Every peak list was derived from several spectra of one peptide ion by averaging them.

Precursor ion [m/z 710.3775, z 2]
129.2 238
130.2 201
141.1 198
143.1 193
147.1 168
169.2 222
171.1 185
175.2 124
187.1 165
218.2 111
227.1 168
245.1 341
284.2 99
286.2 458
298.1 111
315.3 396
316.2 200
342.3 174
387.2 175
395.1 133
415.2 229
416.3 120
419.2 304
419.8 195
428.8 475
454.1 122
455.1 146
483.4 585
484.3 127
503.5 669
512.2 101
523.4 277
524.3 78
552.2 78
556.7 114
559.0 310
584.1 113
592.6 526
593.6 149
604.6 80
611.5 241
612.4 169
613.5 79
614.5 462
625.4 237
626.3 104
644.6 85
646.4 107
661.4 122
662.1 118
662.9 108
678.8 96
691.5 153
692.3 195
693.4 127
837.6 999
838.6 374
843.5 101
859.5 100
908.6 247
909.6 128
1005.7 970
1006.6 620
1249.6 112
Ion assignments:
* 147.1 = y1
* 218.2 = y2
* 315.3 = y3
* 483.4 = y5
* 611.5 = y6
* 837.6 = y8
* 419.2 = y8++
* 908.6 = y9
* 1005.7 = y10
* 503.5 = y10++
* 1249.6 = y12
* 625.4 = y12++
* 171.1 = b2
* 286.2 = b3
* 415.2 = b4
* 512.2 = b5
* 129.2 = y1-H2O
* 559.0 = y11-H2O++
* 143.1 = a2
* 387.2 = a4
* 838.6 = y8 M+1
* 909.6 = y9 M+1
* 1006.6 = y10 M+1
What it could be:
  VADEPAPEKPAPAK | 0.99
Molecular formula: C63H102N16O21 | Cleavages seen: 10 of 13 | Residues whose order the peaks leave open: V1-A2, P7-E8, P10-A11

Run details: The sample derives from Zea mays. Method used for fragmentation: HCD. The fragment scans are low resolution (about ±0.5 m/z).